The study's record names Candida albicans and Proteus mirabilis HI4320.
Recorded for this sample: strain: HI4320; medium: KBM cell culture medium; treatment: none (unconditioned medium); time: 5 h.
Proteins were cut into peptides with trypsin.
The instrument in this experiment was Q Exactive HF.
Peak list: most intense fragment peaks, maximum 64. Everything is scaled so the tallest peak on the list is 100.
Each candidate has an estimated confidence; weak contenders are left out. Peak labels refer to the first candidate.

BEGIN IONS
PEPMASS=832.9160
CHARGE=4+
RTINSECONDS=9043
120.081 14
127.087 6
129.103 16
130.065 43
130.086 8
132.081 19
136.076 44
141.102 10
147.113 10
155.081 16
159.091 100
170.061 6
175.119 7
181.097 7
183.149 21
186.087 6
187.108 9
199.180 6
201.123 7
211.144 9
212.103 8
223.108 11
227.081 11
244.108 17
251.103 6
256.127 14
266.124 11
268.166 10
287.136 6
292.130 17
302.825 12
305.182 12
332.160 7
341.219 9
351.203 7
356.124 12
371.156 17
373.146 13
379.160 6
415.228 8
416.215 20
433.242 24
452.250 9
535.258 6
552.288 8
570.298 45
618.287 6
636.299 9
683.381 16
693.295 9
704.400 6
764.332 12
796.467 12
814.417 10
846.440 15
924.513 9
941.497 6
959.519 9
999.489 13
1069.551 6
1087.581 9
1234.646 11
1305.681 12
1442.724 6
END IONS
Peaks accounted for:
m/z 147.113: y1
m/z 305.182: y3
m/z 433.242: y4
m/z 570.298: y5
m/z 683.381: y6
m/z 796.467: y7
m/z 924.513: y8
m/z 1087.581: y9
m/z 1234.646: y10
m/z 1305.681: y11
m/z 814.417: y14²⁺
m/z 999.489: y18²⁺
m/z 187.108: b2
m/z 636.299: b6
m/z 846.440: b8
m/z 959.519: b9
m/z 129.103: y1-H2O
m/z 130.086: y1-NH3
m/z 415.228: y4-H2O
m/z 416.215: y4-NH3
m/z 552.288: y5-H2O
m/z 332.160: b3-H2O
m/z 618.287: b6-H2O
m/z 941.497: b9-H2O
m/z 127.087: internal GP-CO
m/z 155.081: internal GP
m/z 183.149: internal PI-CO
m/z 186.087: internal GQ
m/z 211.144: internal PI
m/z 223.108: internal SY-CO
m/z 244.108: internal WG
m/z 251.103: internal SY
m/z 256.127: internal TGP
m/z 266.124: internal QH
m/z 268.166: internal GPI
m/z 287.136: internal QTG
m/z 292.130: internal YQ
m/z 371.156: internal PGTN[Deamidated]
m/z 379.160: internal SYQ
m/z 120.081: imm(F)
m/z 136.076: imm(Y)
m/z 159.091: imm(W)
Shortlist:
1. VSYQTGPIIWGEPGTN[Deamidated]GQHAFYQLIHQGTK, probability 90%
PTMs: deamidation on N16
Chemical formula: C152H222N40O45
Precursor mass error: +1.1 ppm
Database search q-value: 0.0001
From protein: Glucose-6-phosphate isomerase (pgi, B4EYR8)
Location: 368-397
Stretches of unproven order: V1-S2, Y3-G6, P7-I8, W10-E12, P13-N16, G17-H19, G28-T29